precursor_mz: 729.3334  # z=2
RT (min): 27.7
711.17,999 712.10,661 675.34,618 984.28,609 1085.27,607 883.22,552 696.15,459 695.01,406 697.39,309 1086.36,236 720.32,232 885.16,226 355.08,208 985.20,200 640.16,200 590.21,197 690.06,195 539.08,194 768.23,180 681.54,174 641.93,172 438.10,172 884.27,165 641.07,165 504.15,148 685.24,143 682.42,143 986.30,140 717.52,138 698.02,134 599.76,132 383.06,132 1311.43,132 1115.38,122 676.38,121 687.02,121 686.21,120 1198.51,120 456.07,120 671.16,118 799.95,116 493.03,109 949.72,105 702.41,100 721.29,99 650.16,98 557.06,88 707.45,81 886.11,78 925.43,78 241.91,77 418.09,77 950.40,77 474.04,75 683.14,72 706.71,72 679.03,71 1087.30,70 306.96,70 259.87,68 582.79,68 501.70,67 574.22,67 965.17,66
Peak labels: {"y2 +C[Carbamidomethyl]K": 306.96, "y4 +SV": 493.03, "y5 +M[Oxidation]": 640.16, "y6 +Q": 768.23, "y7 +N[Deamidated]": 883.22, "y8 +T": 984.28, "y9 +T": 1085.27, "y10 +L": 1198.51, "y10(2+)": 599.76, "y11(2+) +T": 650.16, "b3 +TGT": 259.87, "b5 +LT": 474.04, "b7 +TN[Deamidated]": 690.06, "b9 +QM[Oxidation]": 965.17, "b12 +SVC[Carbamidomethyl]": 1311.43, "b3-18": 241.91, "b4-18": 355.08, "b5-18": 456.07, "precursor-18(2+)": 720.32, "y7+i": 884.27, "y8+i": 985.20, "y9+i": 1086.36}
Candidates:
1. TGTLTTN[Deamidated]QM[Oxidation]SVC[Carbamidomethyl]K [95%]
2. TGTLTTNQ[Deamidated]M[Oxidation]SVC[Carbamidomethyl]K [5%]
Localization is not certain.
Formula: C57H100N16O24S2; Precursor error: -1.1 ppm; Cleavages seen: 10 of 12; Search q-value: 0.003; Precursor neutral mass: 1456.652 Da; Order taken from the database: T1-G2, S10-V11

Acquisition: The digestion used trypsin. Peptides were fragmented with CID. Fragments were measured at unit resolution, so match them within 0.5 m/z.